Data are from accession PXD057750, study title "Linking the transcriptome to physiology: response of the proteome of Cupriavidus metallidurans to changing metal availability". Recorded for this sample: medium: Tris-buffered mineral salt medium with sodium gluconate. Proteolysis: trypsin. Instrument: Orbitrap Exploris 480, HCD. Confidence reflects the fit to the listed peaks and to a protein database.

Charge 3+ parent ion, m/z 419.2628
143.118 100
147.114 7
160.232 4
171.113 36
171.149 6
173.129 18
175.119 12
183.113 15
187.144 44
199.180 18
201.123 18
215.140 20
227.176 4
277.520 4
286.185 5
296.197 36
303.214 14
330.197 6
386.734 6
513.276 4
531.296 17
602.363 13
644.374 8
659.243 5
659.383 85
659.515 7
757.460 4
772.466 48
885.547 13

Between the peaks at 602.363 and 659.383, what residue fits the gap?
Gap: 57.020 | Match: glycine (G) | Residue mass: 57.021

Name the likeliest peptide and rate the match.
AVVTLIGAIDRK [high]

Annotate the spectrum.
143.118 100 a2
147.114 7 y1
160.232 4 unknown
171.113 36 b2
171.149 6 unknown
173.129 18 VT-CO internal
175.119 12 unknown
183.113 15 VT-H2O internal
187.144 44 TL-CO internal
199.180 18 LI-CO internal
201.123 18 VT internal
215.140 20 TL internal
227.176 4 LI internal
277.520 4 unknown
286.185 5 y2-NH3
296.197 36 unknown
303.214 14 y2
330.197 6 y6++
386.734 6 y7++
513.276 4 unknown
531.296 17 unknown
602.363 13 y5
644.374 8 unknown
659.243 5 unknown
659.383 85 y6
659.515 7 unknown
757.460 4 unknown
772.466 48 y7
885.547 13 y8